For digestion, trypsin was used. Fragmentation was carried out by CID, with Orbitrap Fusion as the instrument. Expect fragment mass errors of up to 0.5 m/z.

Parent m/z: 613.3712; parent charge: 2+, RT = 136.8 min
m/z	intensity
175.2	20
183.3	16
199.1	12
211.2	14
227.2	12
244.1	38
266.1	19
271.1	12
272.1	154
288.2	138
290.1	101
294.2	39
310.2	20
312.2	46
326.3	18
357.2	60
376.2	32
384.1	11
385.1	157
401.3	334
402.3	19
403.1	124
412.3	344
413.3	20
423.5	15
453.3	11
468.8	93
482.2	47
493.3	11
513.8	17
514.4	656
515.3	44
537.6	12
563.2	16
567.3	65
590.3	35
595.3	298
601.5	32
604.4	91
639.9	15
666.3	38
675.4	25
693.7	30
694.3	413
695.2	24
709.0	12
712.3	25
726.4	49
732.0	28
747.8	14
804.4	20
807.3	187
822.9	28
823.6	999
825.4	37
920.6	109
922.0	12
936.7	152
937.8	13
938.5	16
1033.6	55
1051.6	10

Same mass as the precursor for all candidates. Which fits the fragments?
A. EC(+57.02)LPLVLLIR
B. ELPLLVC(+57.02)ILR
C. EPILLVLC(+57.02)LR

A. Matched b and y ions by option: 15 for A, 7 for B and 6 for C.

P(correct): 99%
Annotated peaks:
- 823.6: y7
- 514.4: y4
- 694.3: b6-18
- 412.3: y7^2+
- 401.3: y3
- 595.3: b5-18
- 807.3: b7-18
- 385.1: b3-18
- 272.1: b2-18
- 936.7: y8
- 288.2: y2
- 403.1: b3
- 920.6: b8-18
- 290.1: b2
- 468.8: y8^2+
- 604.4: prec-18^2+
- 1033.6: b9-18
- 726.4: y6
- 482.2: b4-18
- 515.3: y4 iso1
- 825.4: b7
- 712.3: b6
- 695.2: b6-18 iso1
- 402.3: y3 iso1
- 938.5: b8
- 937.8: y8 iso1
- 1051.6: b9